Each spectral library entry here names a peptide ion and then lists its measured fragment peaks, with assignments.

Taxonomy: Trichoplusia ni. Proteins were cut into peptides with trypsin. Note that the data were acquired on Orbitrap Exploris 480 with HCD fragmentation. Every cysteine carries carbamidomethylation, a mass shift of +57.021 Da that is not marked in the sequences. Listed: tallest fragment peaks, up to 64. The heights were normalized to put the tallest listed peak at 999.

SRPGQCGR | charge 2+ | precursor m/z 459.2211
133.044	19	imm. C(cam)
138.067	30	?
147.816	12	?
154.549	15	?
155.083	19	PG internal
158.093	55	y1-NH3+
166.331	13	?
175.121	61	y1+
185.093	45	?
185.104	24	?
193.848	12	?
197.104	15	?
202.120	27	?
209.105	57	?
210.173	12	?
215.115	32	y2-NH3+
218.670	14	?
227.115	589	b2-NH3+
232.142	32	y2+
244.142	235	b2+
245.301	13	?
263.642	11	b5++
283.143	27	PGQ internal
315.806	14	?
329.144	22	y6-NH3++
337.658	371	y6++
375.148	20	y3-NH3+
379.977	12	?
392.173	24	y3+
404.715	24	?
407.195	59	y7-NH3++
413.719	21	?
415.708	29	y7++
421.187	15	?
442.198	18	?
443.172	23	PGQC internal
444.220	47	?
450.220	49	p-H2O++
498.282	29	a5+
518.205	15	?
520.232	25	y4+
526.277	83	b5+
577.255	152	y5+
583.302	15	?
614.275	24	?
640.258	23	?
657.283	93	y6-NH3+
658.313	27	a6+
674.309	999	y6+
684.294	12	?
686.311	25	b6+
715.333	41	a7+
743.330	39	b7+
760.354	21	?
761.342	125	?
Estimated confidence: 0.99

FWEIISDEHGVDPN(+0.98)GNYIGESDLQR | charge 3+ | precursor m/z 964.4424
120.082	487	imm. F
130.066	95	?
132.082	111	?
136.077	121	imm. Y
147.093	46	?
159.093	162	imm. W
175.088	788	?
175.120	140	y1+
187.088	161	?
267.110	48	EH internal
303.179	52	y2+
306.162	645	a2+
316.131	131	WE internal
334.157	759	b2+
346.142	74	?
409.185	96	HGVD internal
416.264	241	y3+
429.215	64	WEI internal
463.200	598	b3+
469.171	56	SDEH internal
520.219	46	?
526.193	63	?
531.297	45	y4+
538.229	63	?
576.285	143	b4+
582.256	62	?
618.325	184	y5+
625.262	85	?
653.258	51	?
732.347	205	y13++
738.347	64	?
740.290	264	?
747.369	97	y6+
804.390	999	y7+
824.380	56	?
853.373	248	?
881.406	50	?
917.474	402	y8+
936.435	88	y17++
966.459	177	?
980.478	57	?
1077.491	90	?
1080.540	157	y9+
1095.503	272	?
1101.988	128	y20++
1158.530	180	y21++
1178.543	45	?
1194.582	66	y10+
1215.073	114	y22++
1251.605	413	y11+
1270.595	51	y23-H2O++
1271.090	101	y23-NH3++
1279.595	132	y23++
1307.583	64	?
1313.628	54	b11+
1314.632	58	b11+ M+1
1349.612	57	y12-NH3+
1366.633	150	y12+
1428.651	193	b12+
1445.672	93	y13-H2O+
1446.667	109	y13-NH3+
1463.685	876	y13+
1578.712	137	y14+
1734.805	133	y16+
Estimated confidence: 0.99

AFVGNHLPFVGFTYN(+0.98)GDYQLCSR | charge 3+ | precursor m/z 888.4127
120.082	999	imm. F
120.871	83	?
132.255	84	?
136.077	884	imm. Y
147.823	78	?
159.093	166	?
175.121	119	y1+
177.104	87	?
191.083	124	?
191.119	151	a2+
219.560	94	?
237.125	199	?
262.153	108	y2+
267.118	138	?
314.777	87	?
322.157	138	?
330.513	83	?
338.886	87	?
350.153	97	?
422.185	215	y3+
466.704	119	?
469.776	93	?
477.611	81	?
520.773	83	?
521.290	123	?
535.272	352	y4+
570.308	82	b11++
626.308	175	b6+
638.770	137	y10++
663.326	115	y5+
711.398	195	a7+
721.297	92	?
739.394	669	b7+
758.548	90	?
766.398	86	?
826.390	452	y6+
941.416	180	y7+
983.516	331	b9+
998.447	387	y8+
1008.555	123	?
1009.049	184	?
1059.464	115	?
1082.591	179	b10+
1096.448	165	y9-NH3+
1113.470	898	y9+
1139.612	273	b11+
1260.686	98	?
1276.528	507	y10+
1287.675	97	?
1377.576	236	y11+
1378.600	134	?
1563.651	114	y13-H2O+
2503.738	105	?
2504.274	142	?
Estimated confidence: 0.99